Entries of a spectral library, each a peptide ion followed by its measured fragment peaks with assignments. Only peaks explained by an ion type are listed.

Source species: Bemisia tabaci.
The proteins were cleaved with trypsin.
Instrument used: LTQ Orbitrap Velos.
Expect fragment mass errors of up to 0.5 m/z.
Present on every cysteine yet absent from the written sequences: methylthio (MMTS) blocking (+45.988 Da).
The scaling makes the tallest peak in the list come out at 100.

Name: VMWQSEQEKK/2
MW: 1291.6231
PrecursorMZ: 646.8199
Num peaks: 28
203.02 3 a2
231.18 2 b2
275.27 4 y2
514.35 8 y4-H2O
523.22 18 y8-H2O++ or y8-NH3++
531.91 100 y8++
545.20 3 b4
597.41 39 y9++
632.08 3 b5
637.63 14 precursor-H2O++
661.34 4 y5
730.32 3 y6-H2O
748.33 30 y6
749.35 10 y6 iso1
761.34 3 b6
858.37 5 y7-H2O
859.36 6 y7-NH3
860.41 2 y7-NH3 iso1
876.36 16 y7
877.36 5 y7 iso1
1000.28 2 b8-H2O
1018.21 9 b8
1019.25 3 b8 iso1
1045.38 3 y8-NH3
1062.33 24 y8
1063.31 13 y8 iso1
1146.40 3 b9
1147.32 2 b9 iso1
Confidence in the match: 0.99

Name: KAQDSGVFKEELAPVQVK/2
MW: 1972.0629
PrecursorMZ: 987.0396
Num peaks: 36
443.33 29 b4
553.27 9 y5-NH3
570.32 83 y5
571.32 23 y5 iso1
641.49 34 y6
642.39 13 y6 iso1
669.32 14 b7-NH3
686.25 18 b7
754.44 25 y7
800.55 11 b15++
815.17 9 b8-H2O
816.14 11 b8-NH3
833.46 19 b8
834.42 11 b8 iso1
864.58 33 b16++
883.53 14 y8
923.02 55 y17++
961.21 40 b9
978.15 73 precursor-H2O++
1012.42 26 y9
1013.53 9 y9 iso1
1072.38 16 b10-H2O
1090.44 11 b10
1140.53 19 y10
1141.61 15 y10 iso1
1219.37 14 b11
1287.62 30 y11
1332.43 37 b12
1333.54 25 b12 iso1
1403.49 100 b13
1404.47 58 b13 iso1
1443.69 25 y13
1444.69 11 y13 iso1
1530.62 49 y14
1531.66 34 y14 iso1
1645.67 15 y15
Confidence in the match: 0.99

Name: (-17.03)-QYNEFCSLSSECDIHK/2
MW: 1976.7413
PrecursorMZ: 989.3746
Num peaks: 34
389.37 13 b3
501.12 8 b4-NH3
518.12 44 b4
519.14 6 b4 iso1
647.23 8 b5-H2O
661.26 13 y5
665.25 59 b5
666.26 15 b5 iso1
730.74 7 y12++
790.24 12 y6
791.22 6 y6 iso1
797.19 7 b6-NH3
814.18 16 b6
877.30 43 y7
878.28 10 y7 iso1
883.16 8 b7-H2O
901.26 9 b7
946.42 15 y8-H2O
964.26 100 y8
965.34 35 y8 iso1
1077.30 32 y9
1078.30 13 y9 iso1
1101.33 14 b9
1102.50 7 b9 iso1
1146.40 7 y10-H2O
1164.36 59 y10
1165.39 25 y10 iso1
1295.33 14 y11-H2O
1313.37 64 y11
1314.34 23 y11 iso1
1460.41 14 y12
1461.39 8 y12 iso1
1831.43 17 b15
1832.40 11 b15 iso1
Confidence in the match: 0.99

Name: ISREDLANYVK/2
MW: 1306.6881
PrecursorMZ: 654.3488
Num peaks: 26
246.22 6 y2
409.51 9 y3
450.37 10 b8++
486.28 4 b4
523.40 12 y4
531.88 36 b9++
554.49 10 y9++
584.29 4 b5-NH3
594.31 9 y5
601.26 64 b5
602.26 14 b5 iso1
645.54 100 precursor-H2O++
707.38 41 y6
708.38 15 y6 iso1
714.34 12 b6
785.40 23 b7
786.35 15 b7 iso1
822.44 4 y7
899.33 55 b8
900.39 25 b8 iso1
951.46 6 y8
952.42 4 y8 iso1
1062.38 62 b9
1063.33 35 b9 iso1
1161.42 76 b10
1162.41 46 b10 iso1
Confidence in the match: 0.99

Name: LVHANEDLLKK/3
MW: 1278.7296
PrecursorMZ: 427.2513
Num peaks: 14
185.11 8 a2
213.16 4 b2
251.29 4 y4++
308.96 5 y5++
356.97 28 y9+++
465.97 14 y8++
501.29 4 y4
525.45 9 y9-H2O++
534.41 100 y9++
583.98 10 y10++
616.43 2 y5
664.30 2 b6
779.40 4 b7
780.39 1 b7 iso1
Confidence in the match: 0.99

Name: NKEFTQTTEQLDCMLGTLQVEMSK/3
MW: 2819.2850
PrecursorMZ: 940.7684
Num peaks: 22
593.25 16 y5
620.26 7 b5
684.47 7 y12-H2O++
703.41 7 y6-H2O
721.31 25 y6
834.36 16 y7
835.49 8 y7 iso1
849.50 26 b7 or b14-H2O++
858.27 15 b14++
905.96 45 b15-H2O++
915.01 57 b15++
992.40 100 y9
993.48 36 y9 iso1
1041.49 24 b18-H2O++
1050.68 20 b18++
1105.48 27 y10 or b19-H2O++
1114.51 25 b19++
1154.97 16 b20-H2O++
1207.52 7 b10
1228.67 40 b21++
1294.13 26 b22++
1337.62 12 b23++
Confidence in the match: 0.99